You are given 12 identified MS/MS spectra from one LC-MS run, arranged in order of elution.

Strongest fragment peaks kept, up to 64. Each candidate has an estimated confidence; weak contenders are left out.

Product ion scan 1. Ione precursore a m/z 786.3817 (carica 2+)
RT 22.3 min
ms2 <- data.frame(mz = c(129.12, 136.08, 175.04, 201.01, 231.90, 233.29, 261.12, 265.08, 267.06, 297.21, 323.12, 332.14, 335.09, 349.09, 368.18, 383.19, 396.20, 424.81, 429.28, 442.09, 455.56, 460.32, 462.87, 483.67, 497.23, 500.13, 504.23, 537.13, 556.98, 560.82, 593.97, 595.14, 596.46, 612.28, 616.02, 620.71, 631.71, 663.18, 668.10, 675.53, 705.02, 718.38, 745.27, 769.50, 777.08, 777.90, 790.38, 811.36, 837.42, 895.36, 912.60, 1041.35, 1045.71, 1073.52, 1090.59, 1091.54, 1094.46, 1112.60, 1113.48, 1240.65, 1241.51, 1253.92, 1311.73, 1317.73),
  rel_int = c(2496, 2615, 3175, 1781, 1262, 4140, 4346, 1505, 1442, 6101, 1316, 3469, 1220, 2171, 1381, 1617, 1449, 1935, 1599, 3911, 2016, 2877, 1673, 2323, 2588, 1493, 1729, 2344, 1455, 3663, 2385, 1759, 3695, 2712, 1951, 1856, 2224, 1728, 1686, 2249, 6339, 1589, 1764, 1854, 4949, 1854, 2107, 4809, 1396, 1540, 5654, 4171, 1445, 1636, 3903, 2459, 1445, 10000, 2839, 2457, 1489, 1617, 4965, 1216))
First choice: YPAQAETSQGVGAHR 0.99
Modified residues: none
Share of listed intensity explained: 43%
Cleavages seen: 10 of 14
Neutral mass: 1570.749 Da
Marked peaks:
mz,ion
175.04,y1
233.29,a2
261.12,b2
332.14,b3
383.19,y3
460.32,b4
556.98,y11^2
596.46,y6
705.02,y14^2
777.08,prec-H2O^2
811.36,y8
912.60,y9
1041.35,y10
1112.60,y11
1113.48,y11+i
1240.65,y12
1241.51,y12+i
1311.73,y13

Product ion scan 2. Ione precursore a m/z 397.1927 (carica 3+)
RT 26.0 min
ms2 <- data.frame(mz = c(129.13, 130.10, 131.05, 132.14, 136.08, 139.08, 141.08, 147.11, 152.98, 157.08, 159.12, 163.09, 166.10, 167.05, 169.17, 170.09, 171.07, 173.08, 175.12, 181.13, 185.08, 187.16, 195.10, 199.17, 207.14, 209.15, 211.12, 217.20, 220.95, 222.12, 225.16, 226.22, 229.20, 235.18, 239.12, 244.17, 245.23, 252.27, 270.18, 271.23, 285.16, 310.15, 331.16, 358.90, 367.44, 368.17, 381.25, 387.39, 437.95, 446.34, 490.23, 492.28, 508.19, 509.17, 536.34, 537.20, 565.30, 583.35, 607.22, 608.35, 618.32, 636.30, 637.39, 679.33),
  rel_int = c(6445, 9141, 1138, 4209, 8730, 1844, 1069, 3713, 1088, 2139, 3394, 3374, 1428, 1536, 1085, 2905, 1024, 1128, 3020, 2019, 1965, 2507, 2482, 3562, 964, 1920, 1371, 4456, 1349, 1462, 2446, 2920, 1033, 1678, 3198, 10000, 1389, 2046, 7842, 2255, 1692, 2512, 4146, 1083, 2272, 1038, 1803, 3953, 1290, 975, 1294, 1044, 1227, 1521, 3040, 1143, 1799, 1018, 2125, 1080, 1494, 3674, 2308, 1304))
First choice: EWTHAAYSPK 0.99
Modified residues: none
Share of listed intensity explained: 29%
Cleavages seen: 7 of 9
Species: Mycolicibacterium smegmatis
Neutral mass: 1188.556 Da
Marked peaks:
mz,ion
129.13,y1-H2O
136.08,Y immonium
147.11,y1
159.12,W immonium
244.17,y2
331.16,y3
387.39,y7^2
437.95,y8^2
565.30,y5
636.30,y6

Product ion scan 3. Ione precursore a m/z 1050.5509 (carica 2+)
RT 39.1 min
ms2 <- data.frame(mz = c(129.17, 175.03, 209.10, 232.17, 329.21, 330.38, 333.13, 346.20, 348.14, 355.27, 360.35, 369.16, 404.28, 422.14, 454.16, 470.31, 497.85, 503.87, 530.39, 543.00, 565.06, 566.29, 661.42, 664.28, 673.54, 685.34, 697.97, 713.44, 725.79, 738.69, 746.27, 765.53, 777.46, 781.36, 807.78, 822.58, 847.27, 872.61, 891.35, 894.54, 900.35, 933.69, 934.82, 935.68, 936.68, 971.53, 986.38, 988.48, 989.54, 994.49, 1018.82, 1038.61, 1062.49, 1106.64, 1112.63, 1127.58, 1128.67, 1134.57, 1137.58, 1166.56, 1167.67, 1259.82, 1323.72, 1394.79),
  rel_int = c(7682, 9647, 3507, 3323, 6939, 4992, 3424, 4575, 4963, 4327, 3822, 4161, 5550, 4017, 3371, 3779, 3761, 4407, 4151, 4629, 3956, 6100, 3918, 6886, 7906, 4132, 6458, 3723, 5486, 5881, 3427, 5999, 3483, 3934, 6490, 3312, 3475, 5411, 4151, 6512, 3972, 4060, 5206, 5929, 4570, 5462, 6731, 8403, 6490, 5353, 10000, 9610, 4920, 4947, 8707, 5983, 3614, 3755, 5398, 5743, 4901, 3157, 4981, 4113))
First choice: HVEAQVIADQHGNVVVAGTR 0.90
Modified residues: none
Share of listed intensity explained: 17%
Cleavages seen: 8 of 19
Species: Mycolicibacterium smegmatis
Neutral mass: 2099.087 Da
Marked peaks:
mz,ion
175.03,y1
209.10,a2
333.13,y3
348.14,b3-H2O
404.28,y4
565.06,b5
664.28,b6
777.46,b7
872.61,y9
1137.58,y11
1323.72,y13

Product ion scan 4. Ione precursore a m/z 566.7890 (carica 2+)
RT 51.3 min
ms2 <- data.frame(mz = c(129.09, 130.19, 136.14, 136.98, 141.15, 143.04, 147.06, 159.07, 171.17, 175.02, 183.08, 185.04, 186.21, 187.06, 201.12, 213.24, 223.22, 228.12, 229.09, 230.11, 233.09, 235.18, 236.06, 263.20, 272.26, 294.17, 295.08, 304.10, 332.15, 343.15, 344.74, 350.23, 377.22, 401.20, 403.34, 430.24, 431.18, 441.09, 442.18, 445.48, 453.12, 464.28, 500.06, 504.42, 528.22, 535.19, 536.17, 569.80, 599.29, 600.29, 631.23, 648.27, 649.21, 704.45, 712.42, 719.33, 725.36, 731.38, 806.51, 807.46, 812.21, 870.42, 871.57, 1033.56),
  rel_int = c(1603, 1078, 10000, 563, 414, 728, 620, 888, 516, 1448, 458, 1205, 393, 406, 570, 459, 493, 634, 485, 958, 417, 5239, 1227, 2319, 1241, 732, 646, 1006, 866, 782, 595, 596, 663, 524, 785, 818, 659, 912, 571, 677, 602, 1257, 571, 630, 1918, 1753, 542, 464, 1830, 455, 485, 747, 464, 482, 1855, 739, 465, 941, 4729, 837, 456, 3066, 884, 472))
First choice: VYSALASFM(+15.99)K 0.99
Modified residues: oxidation on M9
Share of listed intensity explained: 46%
Cleavages seen: 9 of 9
Species: Mycolicibacterium smegmatis
Neutral mass: 1131.563 Da
Marked peaks:
mz,ion
129.09,y1-H2O
136.14,Y immonium
147.06,y1
235.18,a2
263.20,b2
294.17,y2
332.15,b3-H2O
350.23,b3
441.09,y3
528.22,y4
599.29,y5
600.29,y5+i
712.42,y6
870.42,y8
871.57,y8+i
1033.56,y9

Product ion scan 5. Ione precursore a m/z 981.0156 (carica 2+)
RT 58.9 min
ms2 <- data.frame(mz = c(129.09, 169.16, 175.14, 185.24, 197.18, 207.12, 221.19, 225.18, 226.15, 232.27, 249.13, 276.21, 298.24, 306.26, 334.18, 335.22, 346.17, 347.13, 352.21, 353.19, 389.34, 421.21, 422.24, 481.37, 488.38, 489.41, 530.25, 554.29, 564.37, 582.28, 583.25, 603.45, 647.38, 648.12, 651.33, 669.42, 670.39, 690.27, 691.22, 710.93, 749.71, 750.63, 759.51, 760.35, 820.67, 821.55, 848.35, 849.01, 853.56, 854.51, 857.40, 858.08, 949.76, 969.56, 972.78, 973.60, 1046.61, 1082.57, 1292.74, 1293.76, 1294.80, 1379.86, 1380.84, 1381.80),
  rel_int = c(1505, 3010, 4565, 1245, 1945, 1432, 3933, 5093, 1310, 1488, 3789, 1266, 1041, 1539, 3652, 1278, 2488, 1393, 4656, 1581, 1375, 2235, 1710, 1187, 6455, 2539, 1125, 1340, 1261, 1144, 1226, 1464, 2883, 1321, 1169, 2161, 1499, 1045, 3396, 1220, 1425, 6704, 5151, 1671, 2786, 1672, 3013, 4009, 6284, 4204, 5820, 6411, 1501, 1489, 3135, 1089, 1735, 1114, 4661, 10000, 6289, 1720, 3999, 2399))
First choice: TFPVHSPNIDHIDVLTR 0.99
Modified residues: none
Share of listed intensity explained: 33%
Cleavages seen: 10 of 16
Species: Mycolicibacterium smegmatis
Neutral mass: 1960.017 Da
Marked peaks:
mz,ion
175.14,y1
221.19,a2
249.13,b2
276.21,y2
346.17,b3
389.34,y3
488.38,y4
489.41,y4+i
554.29,a5
564.37,b5-H2O
582.28,b5
603.45,y5
651.33,b6-H2O
669.42,b6
853.56,y7
854.51,y7+i
857.40,y15^2
1292.74,y11
1379.86,y12

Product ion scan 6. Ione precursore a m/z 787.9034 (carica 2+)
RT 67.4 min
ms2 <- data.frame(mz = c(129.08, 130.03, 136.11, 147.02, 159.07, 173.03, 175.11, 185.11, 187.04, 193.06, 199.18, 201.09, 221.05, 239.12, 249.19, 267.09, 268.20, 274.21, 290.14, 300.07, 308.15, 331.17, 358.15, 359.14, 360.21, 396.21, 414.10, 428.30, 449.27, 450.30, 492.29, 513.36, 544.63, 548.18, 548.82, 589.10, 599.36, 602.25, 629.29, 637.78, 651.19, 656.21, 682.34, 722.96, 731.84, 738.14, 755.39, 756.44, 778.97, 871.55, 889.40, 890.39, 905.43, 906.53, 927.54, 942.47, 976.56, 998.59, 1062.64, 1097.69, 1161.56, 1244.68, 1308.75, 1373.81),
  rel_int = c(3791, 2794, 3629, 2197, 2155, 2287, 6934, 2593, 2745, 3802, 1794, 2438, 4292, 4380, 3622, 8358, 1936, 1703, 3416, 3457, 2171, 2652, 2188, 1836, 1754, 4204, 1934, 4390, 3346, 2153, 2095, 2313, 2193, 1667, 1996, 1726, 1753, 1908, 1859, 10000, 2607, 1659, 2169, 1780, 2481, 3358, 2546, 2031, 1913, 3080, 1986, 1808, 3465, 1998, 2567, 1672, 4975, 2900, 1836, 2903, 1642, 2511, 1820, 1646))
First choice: HEFVATAVIDGLM(+15.99)R 0.99
Modified residues: oxidation on M13
Share of listed intensity explained: 25%
Cleavages seen: 6 of 13
Species: Mycolicibacterium smegmatis
Neutral mass: 1573.792 Da
Marked peaks:
mz,ion
175.11,y1
239.12,a2
249.19,b2-H2O
267.09,b2
396.21,b3-H2O
414.10,b3
428.30,b8^2
492.29,y4
513.36,b4
778.97,prec-H2O^2
1062.64,y10
1161.56,y11
1308.75,y12

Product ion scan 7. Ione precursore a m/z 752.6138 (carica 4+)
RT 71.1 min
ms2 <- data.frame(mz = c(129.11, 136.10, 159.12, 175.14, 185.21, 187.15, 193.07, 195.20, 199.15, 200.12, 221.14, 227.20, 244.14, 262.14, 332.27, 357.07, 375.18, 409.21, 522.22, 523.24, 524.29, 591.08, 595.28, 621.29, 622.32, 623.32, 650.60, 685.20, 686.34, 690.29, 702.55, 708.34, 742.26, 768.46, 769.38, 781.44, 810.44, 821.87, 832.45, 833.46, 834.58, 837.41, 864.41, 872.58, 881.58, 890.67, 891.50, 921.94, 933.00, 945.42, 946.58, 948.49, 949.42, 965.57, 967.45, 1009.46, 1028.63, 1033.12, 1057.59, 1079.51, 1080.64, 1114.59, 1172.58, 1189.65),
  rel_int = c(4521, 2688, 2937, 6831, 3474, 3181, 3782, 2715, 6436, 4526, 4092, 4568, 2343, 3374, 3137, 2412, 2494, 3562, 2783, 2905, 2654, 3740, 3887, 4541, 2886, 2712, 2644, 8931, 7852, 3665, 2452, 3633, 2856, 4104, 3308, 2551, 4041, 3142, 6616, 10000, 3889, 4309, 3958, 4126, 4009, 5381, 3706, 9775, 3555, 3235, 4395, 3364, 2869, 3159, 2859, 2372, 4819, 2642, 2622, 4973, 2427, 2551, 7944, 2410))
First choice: (+42.01)-SRSTPGGETRTLGVM(+15.99)TSHVLDWDGAYR 0.90
Modified residues: acetylation on the N-terminus and oxidation on M15
Share of listed intensity explained: 21%
Cleavages seen: 7 of 26
Species: Mycolicibacterium smegmatis
Neutral mass: 3006.426 Da
Marked peaks:
mz,ion
136.10,Y immonium
159.12,W immonium
175.14,y1
187.15,b3^2
409.21,y3
523.24,y13^3
685.20,b7
833.46,y14^2
945.42,b26^3
1172.58,b11

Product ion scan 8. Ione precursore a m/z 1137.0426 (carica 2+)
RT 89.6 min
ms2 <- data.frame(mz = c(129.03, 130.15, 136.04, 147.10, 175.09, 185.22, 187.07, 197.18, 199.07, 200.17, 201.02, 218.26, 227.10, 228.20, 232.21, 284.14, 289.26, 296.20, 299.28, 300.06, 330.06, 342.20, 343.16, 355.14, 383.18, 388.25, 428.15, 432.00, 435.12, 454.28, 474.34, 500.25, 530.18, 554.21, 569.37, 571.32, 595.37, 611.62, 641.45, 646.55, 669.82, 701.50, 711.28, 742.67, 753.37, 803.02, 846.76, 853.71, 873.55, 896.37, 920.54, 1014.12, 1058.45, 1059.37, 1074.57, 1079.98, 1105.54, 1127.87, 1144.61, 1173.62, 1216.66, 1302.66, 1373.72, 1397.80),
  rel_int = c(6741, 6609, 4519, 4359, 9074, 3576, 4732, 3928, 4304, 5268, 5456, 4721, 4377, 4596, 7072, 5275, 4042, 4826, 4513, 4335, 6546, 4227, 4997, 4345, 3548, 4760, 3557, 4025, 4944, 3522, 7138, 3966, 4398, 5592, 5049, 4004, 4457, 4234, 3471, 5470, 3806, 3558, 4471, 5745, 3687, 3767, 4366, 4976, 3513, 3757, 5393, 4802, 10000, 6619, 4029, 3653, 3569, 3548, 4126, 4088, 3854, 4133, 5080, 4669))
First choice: AEEAADELAAEDPDSLTASVLR 0.90
Modified residues: none
Share of listed intensity explained: 23%
Cleavages seen: 9 of 21
Species: Mycolicibacterium smegmatis
Neutral mass: 2272.071 Da
Marked peaks:
mz,ion
175.09,y1
201.02,b2
330.06,b3
383.18,b4-H2O
474.34,y4
646.55,y6
1058.45,y10
1059.37,y10+i
1127.87,prec-H2O^2
1173.62,y11
1302.66,y12
1373.72,y13

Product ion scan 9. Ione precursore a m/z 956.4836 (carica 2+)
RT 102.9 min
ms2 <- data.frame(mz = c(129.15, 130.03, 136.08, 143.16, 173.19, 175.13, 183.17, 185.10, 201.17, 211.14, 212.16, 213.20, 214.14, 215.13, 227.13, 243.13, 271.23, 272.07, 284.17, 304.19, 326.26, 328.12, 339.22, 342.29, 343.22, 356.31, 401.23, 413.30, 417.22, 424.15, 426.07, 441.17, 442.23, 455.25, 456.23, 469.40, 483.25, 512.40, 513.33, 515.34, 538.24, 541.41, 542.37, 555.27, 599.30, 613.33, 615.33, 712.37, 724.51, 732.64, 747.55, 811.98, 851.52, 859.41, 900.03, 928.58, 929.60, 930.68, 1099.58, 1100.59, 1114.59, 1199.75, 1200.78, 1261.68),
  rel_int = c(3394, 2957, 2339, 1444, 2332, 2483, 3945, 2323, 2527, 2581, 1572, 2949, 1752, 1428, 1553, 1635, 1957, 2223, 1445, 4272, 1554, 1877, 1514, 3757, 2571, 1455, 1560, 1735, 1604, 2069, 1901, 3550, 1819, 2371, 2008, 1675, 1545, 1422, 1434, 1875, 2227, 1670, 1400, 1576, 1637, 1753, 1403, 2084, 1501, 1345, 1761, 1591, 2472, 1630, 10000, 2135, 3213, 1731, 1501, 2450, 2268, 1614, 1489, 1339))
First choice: LPPDLDFAALFHGVDER 0.98
Modified residues: none
Share of listed intensity explained: 26%
Cleavages seen: 9 of 16
Species: Mycolicibacterium smegmatis
Neutral mass: 1910.953 Da
Marked peaks:
mz,ion
175.13,y1
183.17,a2
211.14,b2
304.19,y2
401.23,y3-H2O
712.37,y6
747.55,b14^2
851.52,y15^2 or b8-H2O
859.41,y7
900.03,y16^2
1114.59,y10
1261.68,y11

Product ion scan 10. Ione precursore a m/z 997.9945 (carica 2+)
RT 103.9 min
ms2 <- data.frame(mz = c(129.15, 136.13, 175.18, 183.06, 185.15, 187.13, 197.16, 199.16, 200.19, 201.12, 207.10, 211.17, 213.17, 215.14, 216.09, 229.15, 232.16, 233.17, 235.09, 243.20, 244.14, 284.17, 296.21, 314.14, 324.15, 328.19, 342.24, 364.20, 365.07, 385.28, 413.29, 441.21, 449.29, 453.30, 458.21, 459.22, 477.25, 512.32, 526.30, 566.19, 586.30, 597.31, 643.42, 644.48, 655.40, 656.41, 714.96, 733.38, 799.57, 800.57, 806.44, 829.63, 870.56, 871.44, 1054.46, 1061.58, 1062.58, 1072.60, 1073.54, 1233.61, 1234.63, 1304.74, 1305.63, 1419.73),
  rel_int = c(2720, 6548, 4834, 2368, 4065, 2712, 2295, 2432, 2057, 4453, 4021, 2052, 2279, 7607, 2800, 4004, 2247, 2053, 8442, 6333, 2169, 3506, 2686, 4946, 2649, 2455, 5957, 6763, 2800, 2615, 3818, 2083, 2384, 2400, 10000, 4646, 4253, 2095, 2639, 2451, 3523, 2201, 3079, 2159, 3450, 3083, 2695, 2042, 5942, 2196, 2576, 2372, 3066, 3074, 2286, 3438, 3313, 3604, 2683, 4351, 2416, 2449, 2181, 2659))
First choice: YAELVDAGDFDGVGQLLGR 0.99
Modified residues: none
Share of listed intensity explained: 40%
Cleavages seen: 12 of 18
Species: Mycolicibacterium smegmatis
Neutral mass: 1993.974 Da
Marked peaks:
mz,ion
175.18,y1
207.10,a2
215.14,y2-NH3
232.16,y2
235.09,b2
328.19,y3-NH3
364.20,b3
441.21,y4-NH3
449.29,a4
458.21,y4 or y9^2
477.25,b4
586.30,y5
643.42,y6
799.57,y8
800.57,y8+i
1061.58,y10
1233.61,y12
1234.63,y12+i
1304.74,y13
1305.63,y13+i
1419.73,y14

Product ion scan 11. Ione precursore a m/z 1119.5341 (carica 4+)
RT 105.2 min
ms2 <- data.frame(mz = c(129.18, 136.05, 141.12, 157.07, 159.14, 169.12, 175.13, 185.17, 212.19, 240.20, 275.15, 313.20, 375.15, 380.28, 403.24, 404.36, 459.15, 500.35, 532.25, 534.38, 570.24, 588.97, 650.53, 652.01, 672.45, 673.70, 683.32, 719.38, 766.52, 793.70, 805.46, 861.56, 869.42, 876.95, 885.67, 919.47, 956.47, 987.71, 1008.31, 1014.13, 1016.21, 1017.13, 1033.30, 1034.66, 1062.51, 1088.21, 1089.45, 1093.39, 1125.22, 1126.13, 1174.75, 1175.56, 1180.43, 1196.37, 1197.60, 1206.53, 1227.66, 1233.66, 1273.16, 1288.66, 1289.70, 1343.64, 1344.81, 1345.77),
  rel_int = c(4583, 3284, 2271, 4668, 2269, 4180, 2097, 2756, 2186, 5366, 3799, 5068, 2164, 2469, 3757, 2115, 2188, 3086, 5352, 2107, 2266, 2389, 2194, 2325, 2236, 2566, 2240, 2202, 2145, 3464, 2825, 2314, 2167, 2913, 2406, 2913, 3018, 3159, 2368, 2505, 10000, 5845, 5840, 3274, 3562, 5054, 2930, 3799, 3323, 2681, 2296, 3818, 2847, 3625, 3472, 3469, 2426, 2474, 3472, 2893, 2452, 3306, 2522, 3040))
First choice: ALQWALIEHILGANPAAYMYAM(+15.99)GPGM(+15.99)SEIFYNNGTDEQKK 0.95
Modified residues: oxidation on M22 and oxidation on M26
Share of listed intensity explained: 42%
Cleavages seen: 19 of 39
Species: Mycolicibacterium smegmatis
Neutral mass: 4474.107 Da
Marked peaks:
mz,ion
136.05,Y immonium
157.07,a2
159.14,W immonium
185.17,b2
275.15,y2
313.20,b3
375.15,y6^2
403.24,y3
532.25,y4
570.24,b5
672.45,y11^2
683.32,b6
805.46,y7 or b15-H2O^2
885.67,b17^2
919.47,y8
1033.30,y9
1062.51,b9
1125.22,y20^2
1175.56,b10
1196.37,y10
1206.53,y21^2
1288.66,b11
1289.70,b11+i
1343.64,y11
1344.81,y11+i
1345.77,b12

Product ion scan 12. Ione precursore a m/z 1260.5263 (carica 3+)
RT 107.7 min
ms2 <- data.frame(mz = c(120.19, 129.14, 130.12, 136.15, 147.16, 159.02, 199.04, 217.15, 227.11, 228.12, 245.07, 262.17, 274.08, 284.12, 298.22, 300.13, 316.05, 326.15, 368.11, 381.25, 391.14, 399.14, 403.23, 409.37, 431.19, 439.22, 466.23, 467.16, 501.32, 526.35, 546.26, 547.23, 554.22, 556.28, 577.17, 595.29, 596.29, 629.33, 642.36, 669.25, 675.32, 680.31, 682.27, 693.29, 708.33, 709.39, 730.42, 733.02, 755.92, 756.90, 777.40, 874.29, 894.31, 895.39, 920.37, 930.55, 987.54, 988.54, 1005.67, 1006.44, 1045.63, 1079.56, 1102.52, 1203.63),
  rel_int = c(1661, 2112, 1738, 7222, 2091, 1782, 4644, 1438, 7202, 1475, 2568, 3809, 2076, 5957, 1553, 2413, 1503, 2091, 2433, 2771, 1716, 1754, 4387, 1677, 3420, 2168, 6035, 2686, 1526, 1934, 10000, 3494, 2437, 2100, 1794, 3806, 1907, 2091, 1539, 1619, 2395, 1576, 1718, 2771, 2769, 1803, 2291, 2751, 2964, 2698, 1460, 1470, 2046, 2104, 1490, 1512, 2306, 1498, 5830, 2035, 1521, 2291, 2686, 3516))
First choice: YGM(+15.99)ADSYDEQGNYIFPEGFDPETNEWLEGFDK 0.90
Modified residues: oxidation on M3
Share of listed intensity explained: 31%
Cleavages seen: 12 of 31
Species: Mycolicibacterium smegmatis
Neutral mass: 3778.557 Da
Marked peaks:
mz,ion
120.19,F immonium
129.14,y1-H2O
136.15,Y immonium
147.16,y1
159.02,W immonium
262.17,y2
298.22,y5^2
368.11,b3
409.37,y3
439.22,b4
466.23,y4
554.22,b5
595.29,y5
596.29,y5+i
708.33,y6
733.02,y12^2
894.31,y7
1005.67,y17^2

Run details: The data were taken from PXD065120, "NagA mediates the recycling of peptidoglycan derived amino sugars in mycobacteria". The sample comes from Mycolicibacterium smegmatis. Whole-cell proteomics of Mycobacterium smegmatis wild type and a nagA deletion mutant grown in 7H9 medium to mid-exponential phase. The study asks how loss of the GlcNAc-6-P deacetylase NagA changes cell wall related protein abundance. Conditions of this sample: material: whole cells; medium: Middlebrook 7H9; time: mid-exponential phase (OD600 0.8); genotype: nagA deletion mutant. Protease for the digest: trypsin. Instrument: Orbitrap Fusion. Low-resolution MS/MS; allow 0.5 m/z on fragment masses.